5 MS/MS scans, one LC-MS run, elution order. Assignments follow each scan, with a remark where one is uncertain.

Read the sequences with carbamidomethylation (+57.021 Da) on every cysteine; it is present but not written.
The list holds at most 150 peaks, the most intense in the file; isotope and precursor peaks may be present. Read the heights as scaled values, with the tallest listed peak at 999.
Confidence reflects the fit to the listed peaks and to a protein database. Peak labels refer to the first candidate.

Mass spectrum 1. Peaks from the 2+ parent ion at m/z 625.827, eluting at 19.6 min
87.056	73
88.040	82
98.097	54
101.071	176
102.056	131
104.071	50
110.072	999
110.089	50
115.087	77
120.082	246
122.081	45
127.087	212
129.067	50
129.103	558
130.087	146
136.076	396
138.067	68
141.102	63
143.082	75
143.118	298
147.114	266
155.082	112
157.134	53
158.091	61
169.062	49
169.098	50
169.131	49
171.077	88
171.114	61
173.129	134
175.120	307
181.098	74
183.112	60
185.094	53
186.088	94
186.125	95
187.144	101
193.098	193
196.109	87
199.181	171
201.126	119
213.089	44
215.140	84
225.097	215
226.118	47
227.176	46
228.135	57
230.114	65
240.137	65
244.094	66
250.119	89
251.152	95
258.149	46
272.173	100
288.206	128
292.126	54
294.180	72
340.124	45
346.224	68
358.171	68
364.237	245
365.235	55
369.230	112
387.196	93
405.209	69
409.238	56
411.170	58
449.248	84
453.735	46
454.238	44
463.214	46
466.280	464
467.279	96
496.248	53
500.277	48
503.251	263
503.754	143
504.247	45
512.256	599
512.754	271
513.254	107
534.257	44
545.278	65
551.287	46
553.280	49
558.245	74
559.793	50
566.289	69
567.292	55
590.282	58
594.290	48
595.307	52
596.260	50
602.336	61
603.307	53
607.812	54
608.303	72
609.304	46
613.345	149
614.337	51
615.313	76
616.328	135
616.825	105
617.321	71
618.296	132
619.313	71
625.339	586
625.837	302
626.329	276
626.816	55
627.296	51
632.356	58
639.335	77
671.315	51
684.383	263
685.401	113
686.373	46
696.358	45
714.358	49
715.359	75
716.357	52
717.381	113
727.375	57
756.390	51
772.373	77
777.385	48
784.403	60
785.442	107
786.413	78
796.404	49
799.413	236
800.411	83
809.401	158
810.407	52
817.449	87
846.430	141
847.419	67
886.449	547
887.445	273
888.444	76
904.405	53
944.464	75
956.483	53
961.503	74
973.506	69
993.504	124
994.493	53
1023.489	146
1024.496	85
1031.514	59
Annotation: immonium Q 101.071 | a(1) 102.056 | immonium F 120.082 | y(1)-NH3 158.091 | y(1) 175.120 | b(2)-H2O 240.137 | b(2) 258.149 | y(2) 288.206 | b(3)-H2O 387.196 | b(3) 405.209 | b(4) 534.257 | y(6) 717.381 | y(7) 846.430 | y(8) 993.504
Candidate: (fo)-TKFETEQALR (0.30); else TK(fo)FETEQALR (0.05)
Positional isomers that this scan does not fully resolve.

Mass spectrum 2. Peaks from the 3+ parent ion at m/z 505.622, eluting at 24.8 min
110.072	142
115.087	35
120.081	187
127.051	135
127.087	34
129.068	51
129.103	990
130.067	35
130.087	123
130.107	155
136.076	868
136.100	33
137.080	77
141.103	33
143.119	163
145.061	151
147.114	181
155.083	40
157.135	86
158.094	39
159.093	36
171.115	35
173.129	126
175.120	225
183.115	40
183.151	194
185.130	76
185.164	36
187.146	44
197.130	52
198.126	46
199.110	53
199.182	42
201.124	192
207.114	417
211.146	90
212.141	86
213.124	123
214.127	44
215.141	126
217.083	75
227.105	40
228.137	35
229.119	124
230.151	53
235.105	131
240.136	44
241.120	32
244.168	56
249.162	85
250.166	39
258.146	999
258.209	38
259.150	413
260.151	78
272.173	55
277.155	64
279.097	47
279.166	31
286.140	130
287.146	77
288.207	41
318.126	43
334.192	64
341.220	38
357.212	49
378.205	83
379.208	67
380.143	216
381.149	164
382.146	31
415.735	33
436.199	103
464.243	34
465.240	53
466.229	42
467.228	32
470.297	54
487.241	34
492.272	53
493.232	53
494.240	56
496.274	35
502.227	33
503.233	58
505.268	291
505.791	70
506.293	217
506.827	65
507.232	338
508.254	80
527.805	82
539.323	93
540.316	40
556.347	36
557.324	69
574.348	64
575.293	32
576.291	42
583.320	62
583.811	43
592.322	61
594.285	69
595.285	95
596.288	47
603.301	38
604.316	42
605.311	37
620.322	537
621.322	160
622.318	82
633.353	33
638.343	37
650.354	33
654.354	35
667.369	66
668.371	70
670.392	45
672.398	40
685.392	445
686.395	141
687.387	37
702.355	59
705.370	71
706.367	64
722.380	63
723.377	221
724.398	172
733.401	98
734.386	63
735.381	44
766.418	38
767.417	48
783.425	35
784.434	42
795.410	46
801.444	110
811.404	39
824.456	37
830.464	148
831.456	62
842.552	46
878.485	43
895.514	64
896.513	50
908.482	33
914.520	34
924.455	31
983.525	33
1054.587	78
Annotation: -
Candidate: none found

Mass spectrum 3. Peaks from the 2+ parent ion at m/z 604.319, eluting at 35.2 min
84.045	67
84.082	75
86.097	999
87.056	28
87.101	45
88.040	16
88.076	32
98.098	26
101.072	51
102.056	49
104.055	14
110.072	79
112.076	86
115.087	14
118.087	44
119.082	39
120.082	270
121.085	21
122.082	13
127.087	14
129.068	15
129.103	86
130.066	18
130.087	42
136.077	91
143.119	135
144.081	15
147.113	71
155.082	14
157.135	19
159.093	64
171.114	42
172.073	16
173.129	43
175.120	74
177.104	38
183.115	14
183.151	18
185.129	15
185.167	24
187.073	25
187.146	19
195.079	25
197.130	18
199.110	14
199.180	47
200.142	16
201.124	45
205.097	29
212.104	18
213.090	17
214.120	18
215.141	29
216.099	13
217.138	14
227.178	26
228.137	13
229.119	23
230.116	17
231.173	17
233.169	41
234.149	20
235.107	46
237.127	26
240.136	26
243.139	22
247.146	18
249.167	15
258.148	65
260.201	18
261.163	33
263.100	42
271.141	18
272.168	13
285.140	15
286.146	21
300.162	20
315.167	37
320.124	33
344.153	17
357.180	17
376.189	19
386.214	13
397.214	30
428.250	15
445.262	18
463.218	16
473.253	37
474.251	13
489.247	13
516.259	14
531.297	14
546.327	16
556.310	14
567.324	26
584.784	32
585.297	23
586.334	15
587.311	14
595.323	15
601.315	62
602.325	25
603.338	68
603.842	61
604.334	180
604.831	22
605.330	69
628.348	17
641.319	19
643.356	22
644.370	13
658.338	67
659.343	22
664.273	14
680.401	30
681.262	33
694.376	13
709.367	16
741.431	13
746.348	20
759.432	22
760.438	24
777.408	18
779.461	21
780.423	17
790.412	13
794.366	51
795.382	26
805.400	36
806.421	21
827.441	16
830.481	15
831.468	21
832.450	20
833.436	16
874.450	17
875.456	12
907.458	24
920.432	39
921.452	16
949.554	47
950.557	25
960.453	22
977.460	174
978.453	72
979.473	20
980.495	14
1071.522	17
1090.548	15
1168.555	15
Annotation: immonium Q-NH3 84.045 | immonium L/I 86.097 | immonium L/I iso1 87.101 | immonium D 88.040 | immonium Q 101.072 | y(1) 118.087 | immonium F 120.082 | immonium F iso1 121.085 | y(2) 231.173 | b(2)-H2O 285.140 | internal-GFD 320.124 | a(4) 445.262 | b(4) 473.253 | b(4) iso1 474.251 | b(5) 601.315 | b(6)-NH3 641.319 | b(6) 658.338 | b(6) iso1 659.343 | a(7) 777.408 | b(7) 805.400 | b(8) 920.432 | b(9) 977.460 | b(10) 1090.548
Candidate: K(me)CGLQGFDGIV (0.65)

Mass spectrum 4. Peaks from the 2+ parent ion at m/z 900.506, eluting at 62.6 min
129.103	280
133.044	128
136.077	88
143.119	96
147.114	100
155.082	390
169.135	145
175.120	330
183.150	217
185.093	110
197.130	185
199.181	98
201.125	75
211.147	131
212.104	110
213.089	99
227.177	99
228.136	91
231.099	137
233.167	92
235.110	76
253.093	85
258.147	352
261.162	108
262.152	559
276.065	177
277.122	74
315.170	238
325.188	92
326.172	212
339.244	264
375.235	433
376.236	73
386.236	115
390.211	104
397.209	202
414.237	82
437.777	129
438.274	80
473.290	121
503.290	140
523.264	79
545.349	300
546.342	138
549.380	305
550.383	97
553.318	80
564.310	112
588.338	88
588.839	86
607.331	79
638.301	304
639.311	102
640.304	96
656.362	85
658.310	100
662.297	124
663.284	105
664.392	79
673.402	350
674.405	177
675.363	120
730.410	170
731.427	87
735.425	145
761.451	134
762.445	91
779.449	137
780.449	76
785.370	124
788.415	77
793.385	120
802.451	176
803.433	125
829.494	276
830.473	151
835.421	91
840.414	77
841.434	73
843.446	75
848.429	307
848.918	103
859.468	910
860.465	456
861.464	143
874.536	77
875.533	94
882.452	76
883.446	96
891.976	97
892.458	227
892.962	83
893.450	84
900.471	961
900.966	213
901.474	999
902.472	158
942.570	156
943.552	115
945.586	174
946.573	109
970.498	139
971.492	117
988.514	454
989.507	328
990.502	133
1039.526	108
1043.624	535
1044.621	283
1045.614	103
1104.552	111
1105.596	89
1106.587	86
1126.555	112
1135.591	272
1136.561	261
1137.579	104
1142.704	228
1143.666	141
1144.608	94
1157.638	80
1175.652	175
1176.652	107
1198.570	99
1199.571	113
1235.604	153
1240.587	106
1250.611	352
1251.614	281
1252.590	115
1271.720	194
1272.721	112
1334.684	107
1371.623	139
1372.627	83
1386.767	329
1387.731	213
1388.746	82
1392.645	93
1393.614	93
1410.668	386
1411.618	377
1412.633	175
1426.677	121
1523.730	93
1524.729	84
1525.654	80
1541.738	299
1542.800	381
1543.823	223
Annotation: y(1) 175.120 | b(2) 258.147 | b(3) 315.170 | y(3) 390.211 | b(4)-NH3 397.209 | b(4) 414.237 | y(4) 503.290 | b(6)-H2O 640.304 | b(6) 658.310 | y(6) 730.410 | y(7) 829.494 | b(8)-H2O 840.414 | p-NH3^2+ 891.976 | y(8) 942.570 | y(9) 1043.624 | y(9) iso1 1044.621 | y(10) 1142.704 | y(11) 1271.720 | y(11) iso1 1272.721 | y(12) 1386.767
Candidate: TK(fo)GVDEVTIVNILTNR (0.65); else (fo)-TKGVDEVTIVNILTNR (0.20)
Positional isomers that this scan does not fully resolve.

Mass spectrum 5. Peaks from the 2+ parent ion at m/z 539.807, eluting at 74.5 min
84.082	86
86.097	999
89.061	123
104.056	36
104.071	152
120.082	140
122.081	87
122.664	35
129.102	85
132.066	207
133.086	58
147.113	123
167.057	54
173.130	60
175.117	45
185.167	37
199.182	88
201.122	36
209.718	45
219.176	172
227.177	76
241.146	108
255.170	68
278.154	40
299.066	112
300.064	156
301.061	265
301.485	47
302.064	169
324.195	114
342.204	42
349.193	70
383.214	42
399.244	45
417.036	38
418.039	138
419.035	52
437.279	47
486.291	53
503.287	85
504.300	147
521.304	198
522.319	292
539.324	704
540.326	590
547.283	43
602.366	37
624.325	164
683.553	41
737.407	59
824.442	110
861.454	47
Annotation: immonium K-NH3 84.082 | immonium L/I 86.097 | immonium M 104.056 | immonium F 120.082 | y(1)-H2O 129.102 | y(1) 147.113 | a(2) 227.177 | b(2) 255.170 | y(2) 278.154 | b(3)-H2O 324.195 | b(3) 342.204 | y(3) 349.193 | b(4)-H2O 437.279 | b(5) 602.366 | y(5) 624.325 | y(6) 737.407 | y(7) 824.442
Candidate: (fo)-LISLFQAMK (0.90)

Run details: organism=Homo sapiens. Conditions of this sample: material: kidney biopsy, formalin-fixed paraffin-embedded; clinical group: focal segmental glomerulosclerosis (children). Proteins were proteolysed with trypsin. Spectra were recorded on Q Exactive HF using HCD fragmentation.